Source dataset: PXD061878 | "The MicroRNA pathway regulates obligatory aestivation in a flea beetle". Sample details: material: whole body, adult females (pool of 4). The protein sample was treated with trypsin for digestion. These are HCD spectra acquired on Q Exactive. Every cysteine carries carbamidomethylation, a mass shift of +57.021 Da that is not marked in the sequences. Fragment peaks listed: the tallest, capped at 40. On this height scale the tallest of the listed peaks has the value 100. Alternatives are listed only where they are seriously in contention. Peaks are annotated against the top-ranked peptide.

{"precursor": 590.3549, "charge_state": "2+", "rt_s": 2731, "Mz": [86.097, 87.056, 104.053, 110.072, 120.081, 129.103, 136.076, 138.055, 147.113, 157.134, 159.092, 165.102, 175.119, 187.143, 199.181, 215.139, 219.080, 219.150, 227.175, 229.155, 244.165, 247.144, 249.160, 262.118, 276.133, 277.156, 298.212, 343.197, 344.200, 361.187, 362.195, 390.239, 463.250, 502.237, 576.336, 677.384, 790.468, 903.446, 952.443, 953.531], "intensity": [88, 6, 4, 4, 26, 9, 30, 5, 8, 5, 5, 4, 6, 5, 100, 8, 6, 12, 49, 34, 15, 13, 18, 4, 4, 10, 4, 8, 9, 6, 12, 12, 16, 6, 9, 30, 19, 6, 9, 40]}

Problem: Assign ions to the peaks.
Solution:
147.11	y_1
463.25	y_4
576.34	y_5
677.38	y_6
790.47	y_7
953.53	y_8
227.18	b_2
390.24	b_3
129.10	y_1-H2O
199.18	a_2
187.14	int. LT-CO
215.14	int. LT
249.16	int. IY-CO
277.16	int. IY
86.10	imm. L/I
87.06	imm. N
136.08	imm. Y

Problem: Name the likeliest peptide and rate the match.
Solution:
1. LIYLTITNTK (near certain)

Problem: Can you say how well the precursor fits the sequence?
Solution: The calculated m/z comes out at 590.3528, for an error of +3.5 ppm.

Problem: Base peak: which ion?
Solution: m/z 199.181 is due to a_2, that is, the first 2 residues (LI), charge 1+, minus CO.

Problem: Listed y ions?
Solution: y1, y4, y5, y6, y7 and y8.

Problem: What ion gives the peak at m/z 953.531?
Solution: For m/z 953.531, the assignment is y_8: the last 8 residues (YLTITNTK), charge 1+.